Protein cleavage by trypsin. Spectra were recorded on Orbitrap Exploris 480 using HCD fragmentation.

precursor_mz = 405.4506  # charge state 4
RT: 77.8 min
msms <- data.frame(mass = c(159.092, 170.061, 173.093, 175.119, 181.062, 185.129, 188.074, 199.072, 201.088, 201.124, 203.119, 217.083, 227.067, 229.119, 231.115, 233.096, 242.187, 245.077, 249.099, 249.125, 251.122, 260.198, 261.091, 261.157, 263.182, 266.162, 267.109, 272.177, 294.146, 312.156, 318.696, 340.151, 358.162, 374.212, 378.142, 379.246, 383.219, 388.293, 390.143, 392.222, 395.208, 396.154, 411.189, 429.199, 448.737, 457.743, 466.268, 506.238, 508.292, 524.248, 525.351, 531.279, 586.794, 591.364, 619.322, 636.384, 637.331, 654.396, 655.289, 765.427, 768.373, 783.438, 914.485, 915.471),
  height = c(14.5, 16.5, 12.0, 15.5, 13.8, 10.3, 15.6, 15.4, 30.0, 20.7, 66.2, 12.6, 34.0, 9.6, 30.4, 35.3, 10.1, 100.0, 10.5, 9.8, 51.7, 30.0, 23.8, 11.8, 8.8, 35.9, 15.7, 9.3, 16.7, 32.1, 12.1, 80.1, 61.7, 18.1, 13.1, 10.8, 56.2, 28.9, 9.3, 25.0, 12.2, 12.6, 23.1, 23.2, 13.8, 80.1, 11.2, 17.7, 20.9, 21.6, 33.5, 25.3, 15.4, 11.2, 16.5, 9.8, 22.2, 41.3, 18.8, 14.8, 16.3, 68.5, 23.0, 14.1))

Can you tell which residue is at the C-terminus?
Lysine, written K.

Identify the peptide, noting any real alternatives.
EDLAEFMEEHKIK
Estimated confidence: confident

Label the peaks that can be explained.
245.077 is b(2), 340.151 is b(3)-H2O, 457.743 is y(7)++, 783.438 is y(6), 358.162 is b(3), 383.219 is y(6)-H2O++, 654.396 is y(5), 266.162 is internal-HK, 233.096 is internal-ME-CO, 227.067 is b(2)-H2O, 525.351 is y(4), 201.088 is internal-AE, 260.198 is y(2), 388.293 is y(3), 531.279 is y(8)++, 392.222 is y(6)++, 261.091 is internal-ME, 429.199 is b(4), 411.189 is b(4)-H2O, 914.485 is y(7), 524.248 is internal-EEHK, 508.292 is internal-EHKI, 201.124 is internal-DL-CO, 267.109 is internal-EH, 586.794 is y(9)-H2O++, 765.427 is y(6)-H2O, 448.737 is y(7)-H2O++, 378.142 is internal-EEH-H2O, 217.083 is a(2), 396.154 is internal-EEH, 318.696 is y(5)-H2O++, 173.093 is internal-AE-CO, 379.246 is internal-HKI, 249.099 is internal-EH-H2O, 185.129 is internal-LA, 242.187 is y(2)-H2O, 636.384 is y(5)-H2O, 229.119 is internal-DL, 263.182 is y(4)++

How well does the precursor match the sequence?
Calc. m/z 405.4500, error +1.5 ppm.

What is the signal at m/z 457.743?
mz=457.743; ion=y(7)++; description=the last 7 residues (MEEHKIK), charge 2+